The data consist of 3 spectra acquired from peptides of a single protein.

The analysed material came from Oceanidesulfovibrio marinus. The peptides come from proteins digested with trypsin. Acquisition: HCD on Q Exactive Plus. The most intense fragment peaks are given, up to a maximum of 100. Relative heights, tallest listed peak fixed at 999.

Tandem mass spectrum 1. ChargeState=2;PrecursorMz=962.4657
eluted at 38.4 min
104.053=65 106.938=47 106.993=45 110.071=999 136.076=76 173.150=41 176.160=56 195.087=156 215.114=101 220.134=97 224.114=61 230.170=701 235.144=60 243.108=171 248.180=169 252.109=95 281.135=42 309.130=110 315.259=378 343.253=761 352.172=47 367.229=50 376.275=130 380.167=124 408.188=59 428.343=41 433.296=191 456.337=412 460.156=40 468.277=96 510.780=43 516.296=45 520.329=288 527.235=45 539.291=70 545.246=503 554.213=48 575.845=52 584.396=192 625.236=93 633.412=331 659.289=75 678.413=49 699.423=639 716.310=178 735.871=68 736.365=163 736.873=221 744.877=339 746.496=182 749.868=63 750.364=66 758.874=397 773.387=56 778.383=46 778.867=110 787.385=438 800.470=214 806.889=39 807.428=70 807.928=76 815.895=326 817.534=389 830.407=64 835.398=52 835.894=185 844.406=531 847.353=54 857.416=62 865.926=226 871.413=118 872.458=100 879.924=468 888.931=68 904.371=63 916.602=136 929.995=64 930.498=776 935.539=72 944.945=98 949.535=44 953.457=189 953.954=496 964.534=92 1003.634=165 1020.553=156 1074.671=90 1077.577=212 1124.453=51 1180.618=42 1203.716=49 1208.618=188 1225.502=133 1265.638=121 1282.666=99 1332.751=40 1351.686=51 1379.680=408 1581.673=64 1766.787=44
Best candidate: (+229.16)-IIQDTYGGMGNHGGGAF
Assignment confidence: 99%
Fragment assignments: 104.053 (imm. M) | 110.071 (imm. H) | 136.076 (imm. Y) | 195.087 (internal HG) | 224.114 (internal NH-CO) | 230.170 (tag ion) | 243.108 (internal GGGA) | 252.109 (internal NH) | 309.130 (internal GNH) | 315.259 (a(1)) | 343.253 (b(1)) | 408.188 (y(5)) | 428.343 (a(2)) | 456.337 (b(2)) | 545.246 (y(6)) | 554.213 (y(12)-NH3^2) | 584.396 (b(3)) | 659.289 (y(7)) | 699.423 (b(4)) | 716.310 (y(8)) | 749.868 (b(12)-H2O^2) | 750.364 (b(12)-NH3^2) | 758.874 (b(12)^2) | 778.383 (b(13)-H2O^2) | 778.867 (b(13)-NH3^2) | 787.385 (b(13)^2) | 800.470 (b(5)) | 806.889 (b(14)-H2O^2) | 815.895 (b(14)^2) | 835.398 (b(15)-H2O^2) | 835.894 (b(15)-NH3^2) | 844.406 (b(15)^2) | 847.353 (y(9)) | 871.413 (b(16)-NH3^2) | 879.924 (b(16)^2) | 904.371 (y(10)) | 953.457 (p-H2O^2) | 953.954 (p-NH3^2) | 1020.553 (b(7)) | 1077.577 (b(8)) | 1124.453 (y(12)) | 1180.618 (a(9)) | 1208.618 (b(9)) | 1225.502 (y(13)) | 1265.638 (b(10)) | 1351.686 (a(11)) | 1379.680 (b(11)) | 1581.673 (y(16))

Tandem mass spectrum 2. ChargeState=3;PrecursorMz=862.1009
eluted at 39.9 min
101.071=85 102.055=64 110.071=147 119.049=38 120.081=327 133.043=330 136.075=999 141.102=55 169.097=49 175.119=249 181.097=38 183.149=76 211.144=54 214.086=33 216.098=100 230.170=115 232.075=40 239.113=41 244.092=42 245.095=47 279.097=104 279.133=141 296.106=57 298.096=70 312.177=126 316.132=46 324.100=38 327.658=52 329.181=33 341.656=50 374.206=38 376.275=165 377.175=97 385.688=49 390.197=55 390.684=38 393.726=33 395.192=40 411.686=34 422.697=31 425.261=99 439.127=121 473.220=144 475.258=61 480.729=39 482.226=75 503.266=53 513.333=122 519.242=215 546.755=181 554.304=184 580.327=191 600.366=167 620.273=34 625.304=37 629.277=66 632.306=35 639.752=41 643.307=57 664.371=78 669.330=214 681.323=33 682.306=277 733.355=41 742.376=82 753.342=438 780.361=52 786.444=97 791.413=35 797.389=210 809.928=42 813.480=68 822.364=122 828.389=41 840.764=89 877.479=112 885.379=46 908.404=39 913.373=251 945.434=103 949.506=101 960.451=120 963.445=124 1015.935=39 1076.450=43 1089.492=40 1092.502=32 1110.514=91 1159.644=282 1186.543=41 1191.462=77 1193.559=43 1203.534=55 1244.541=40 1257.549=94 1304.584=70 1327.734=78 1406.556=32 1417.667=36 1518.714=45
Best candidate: (+229.16)-ASDETETFM(+15.99)PAPIYWSHK(+229.16)
Assignment confidence: 99%
Fragment assignments: 102.055 (imm. E) | 110.071 (imm. H) | 120.081 (imm. F) | 136.075 (imm. Y) | 230.170 (tag ion) | 316.132 (internal M(+15.99)PA) | 374.206 (internal PIY) | 376.275 (y(1)) | 393.726 (y(4)^2) | 475.258 (y(5)^2) | 503.266 (b(3)) | 513.333 (y(2)) | 580.327 (y(7)^2) | 600.366 (y(3)) | 632.306 (b(4)) | 664.371 (y(9)^2) | 733.355 (b(5)) | 786.444 (y(4)) | 840.764 (p-CH4SO^3) | 945.434 (b(7)-H2O) | 949.506 (y(5)) | 963.445 (b(7)) | 1092.502 (b(8)-H2O) | 1110.514 (b(8)) | 1159.644 (y(7)) | 1257.549 (b(9)) | 1327.734 (y(9))

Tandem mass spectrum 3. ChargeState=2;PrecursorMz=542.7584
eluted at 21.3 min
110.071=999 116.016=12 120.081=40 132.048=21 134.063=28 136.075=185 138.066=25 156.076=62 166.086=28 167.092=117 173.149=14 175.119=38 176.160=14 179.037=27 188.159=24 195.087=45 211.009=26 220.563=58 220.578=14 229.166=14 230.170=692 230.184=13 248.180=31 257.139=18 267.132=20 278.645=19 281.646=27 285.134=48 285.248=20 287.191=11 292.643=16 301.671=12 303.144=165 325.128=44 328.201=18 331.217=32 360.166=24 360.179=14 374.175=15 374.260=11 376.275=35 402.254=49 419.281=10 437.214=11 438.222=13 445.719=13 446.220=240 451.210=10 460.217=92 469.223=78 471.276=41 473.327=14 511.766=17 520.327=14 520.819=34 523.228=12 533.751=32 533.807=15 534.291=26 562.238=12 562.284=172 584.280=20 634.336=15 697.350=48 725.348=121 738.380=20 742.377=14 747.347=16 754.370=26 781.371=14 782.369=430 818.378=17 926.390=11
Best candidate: (+229.16)-TAC(+57.02)YGHF
Assignment confidence: 98%
Fragment assignments: 110.071 (imm. H) | 120.081 (imm. F) | 136.075 (imm. Y) | 166.086 (y(1)) | 167.092 (internal GH-CO) | 195.087 (internal GH) | 230.170 (tag ion) | 285.134 (y(2)-H2O) | 303.144 (y(2)) | 331.217 (b(1)) | 360.166 (y(3)) | 374.260 (a(2)) | 402.254 (b(2)) | 451.210 (b(6)-H2O^2) | 460.217 (b(6)^2) | 523.228 (y(4)) | 533.751 (p-H2O^2) | 534.291 (a(3)) | 562.284 (b(3)) | 697.350 (a(4)) | 725.348 (b(4)) | 754.370 (a(5)) | 782.369 (b(5))

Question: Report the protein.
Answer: S-adenosylmethionine synthase (metK, A0A6P1ZJX8).

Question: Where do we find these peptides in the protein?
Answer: ASDETETFMPAPIYWSHK (131-148), IIQDTYGGMGNHGGGAF (251-267), TACYGHF (359-365).

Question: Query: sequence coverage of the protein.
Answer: Out of 389 residues, 42; that is 11%.